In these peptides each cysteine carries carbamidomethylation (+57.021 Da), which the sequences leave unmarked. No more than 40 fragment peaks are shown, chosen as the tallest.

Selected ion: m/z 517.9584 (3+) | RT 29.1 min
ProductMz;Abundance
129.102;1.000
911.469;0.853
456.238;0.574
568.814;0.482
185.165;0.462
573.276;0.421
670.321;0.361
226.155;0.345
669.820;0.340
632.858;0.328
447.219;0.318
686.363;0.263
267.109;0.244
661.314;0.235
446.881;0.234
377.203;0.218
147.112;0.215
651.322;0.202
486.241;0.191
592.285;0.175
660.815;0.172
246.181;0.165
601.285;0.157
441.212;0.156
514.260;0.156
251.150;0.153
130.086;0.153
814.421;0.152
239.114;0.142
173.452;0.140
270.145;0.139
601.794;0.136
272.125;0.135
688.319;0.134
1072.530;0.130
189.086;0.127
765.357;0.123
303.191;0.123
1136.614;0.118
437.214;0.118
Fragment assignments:
y4: 486.241
y5: 573.276
y6: 686.363
y7: 814.421
y8: 911.469
y8++: 456.238
y10: 1136.614
y10++: 568.814
y11++: 632.858
b2: 189.086
b3-H2O: 270.145
Match: STVKPKPQLSHSSR
Chance of being right: 99%
Chemical formula: C66H114N22O21; Calculated monoisotopic mass: 1550.8529 Da; Precursor mass error: +0.3 ppm; Explained intensity: 35%; Bond coverage: 8 of 13; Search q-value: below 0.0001; Measured neutral mass: 1550.853 Da; Order not fixed by the main ion series: S1-T2, P5-K6, H11-R14

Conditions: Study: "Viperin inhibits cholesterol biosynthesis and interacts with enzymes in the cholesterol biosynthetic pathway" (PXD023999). The biological material was derived from Homo sapiens. The study asks how the antiviral protein viperin affects cholesterol biosynthesis and which proteins it binds. FLAG-tagged viperin or empty vector was expressed in HEK293T cells, and anti-FLAG immunoprecipitates were analysed by label-free proteomics in triplicate to define the viperin interactome. Digestion enzyme: trypsin. Fragmentation was carried out by HCD, with Orbitrap Fusion as the instrument.